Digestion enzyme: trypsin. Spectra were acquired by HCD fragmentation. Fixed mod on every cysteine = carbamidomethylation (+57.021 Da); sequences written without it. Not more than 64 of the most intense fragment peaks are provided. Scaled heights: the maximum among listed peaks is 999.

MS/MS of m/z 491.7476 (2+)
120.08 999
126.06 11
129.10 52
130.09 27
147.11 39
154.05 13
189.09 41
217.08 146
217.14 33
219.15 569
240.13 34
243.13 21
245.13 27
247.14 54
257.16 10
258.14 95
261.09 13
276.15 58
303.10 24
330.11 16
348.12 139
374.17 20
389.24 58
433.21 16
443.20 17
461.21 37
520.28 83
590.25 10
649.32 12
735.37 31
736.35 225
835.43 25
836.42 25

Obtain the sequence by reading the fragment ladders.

Converting the precursor at m/z 491.7476 (2+) to neutral mass gives 981.481 Da.

y series | from C-terminus | start H2O + H+ (19.018):
y1 147.11: +128.09 = K
y2 276.15: +129.04 = a gap consistent with E
y3 389.24: +113.09 = L/I
y4 520.28: +131.04 = M
y5 649.32: +129.04 = E
y6 736.35: +87.03 = S
y7 835.43: +99.08 = V
What is left from the last y ion to MH+: 147.06 = F

These steps get as far as FVSEML[129.04 Da]K, leaving the gaps open. L = Leu or Ile.

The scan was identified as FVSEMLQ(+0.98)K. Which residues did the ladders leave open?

129.04 Da is Q(+0.98), whose residues add up to 129.043.
Calculated mass 981.484 Da; observed 981.481 Da.

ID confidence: 0.99
Fragment ions: 147.11 y1 | 276.15 y2 | 389.24 y3 | 520.28 y4 | 649.32 y5 | 736.35 y6 | 835.43 y7 | 247.14 b2 | 129.10 y1-18 | 130.09 y1-17 | 258.14 y2-18 | 219.15 a2 | 189.09 internal SE-28 | 217.08 internal SE | 217.14 internal ML-28 | 243.13 internal LQ(+0.98) | 245.13 internal ML | 261.09 internal EM | 330.11 internal SEM-18 | 348.12 internal SEM | 374.17 internal EML | 461.21 internal SEML | 120.08 imm(F) | 836.42 y7+i